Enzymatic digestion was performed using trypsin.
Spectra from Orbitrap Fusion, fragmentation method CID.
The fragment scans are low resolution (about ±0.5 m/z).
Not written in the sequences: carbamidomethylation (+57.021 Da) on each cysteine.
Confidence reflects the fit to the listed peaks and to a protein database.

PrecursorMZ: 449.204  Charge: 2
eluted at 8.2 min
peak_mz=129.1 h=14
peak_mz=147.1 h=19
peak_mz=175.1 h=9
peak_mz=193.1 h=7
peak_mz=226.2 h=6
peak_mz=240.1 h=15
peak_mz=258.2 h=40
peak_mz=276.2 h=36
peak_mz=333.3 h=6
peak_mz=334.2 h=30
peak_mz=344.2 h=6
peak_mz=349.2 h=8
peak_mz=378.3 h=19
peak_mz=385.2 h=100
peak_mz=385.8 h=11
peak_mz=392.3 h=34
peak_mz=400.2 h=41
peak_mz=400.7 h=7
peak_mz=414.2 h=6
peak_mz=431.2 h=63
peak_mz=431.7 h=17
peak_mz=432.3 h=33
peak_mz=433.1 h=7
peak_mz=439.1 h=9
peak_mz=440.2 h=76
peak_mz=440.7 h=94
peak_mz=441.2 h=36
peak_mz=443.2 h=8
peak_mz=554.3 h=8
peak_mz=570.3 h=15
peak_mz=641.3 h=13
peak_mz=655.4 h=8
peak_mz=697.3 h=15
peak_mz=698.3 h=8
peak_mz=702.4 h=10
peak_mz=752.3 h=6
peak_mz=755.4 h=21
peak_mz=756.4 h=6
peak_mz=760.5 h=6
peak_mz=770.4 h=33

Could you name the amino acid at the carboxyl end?
Arginine, symbol R.

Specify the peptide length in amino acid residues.
Residue count: 8.

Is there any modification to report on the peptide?
Modifications to report: none.

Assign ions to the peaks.
ion	m/z
y1	175.1
y2	276.2
y3	439.1
y4	554.3
y5	641.3
y6	755.4
y6^2+	378.3
b4	344.2
y2-H2O	258.2
b3-NH3	240.1
prec-H2O^2+	440.2
y6 iso1	756.4

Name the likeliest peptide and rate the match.
- AANSDYTR, 99%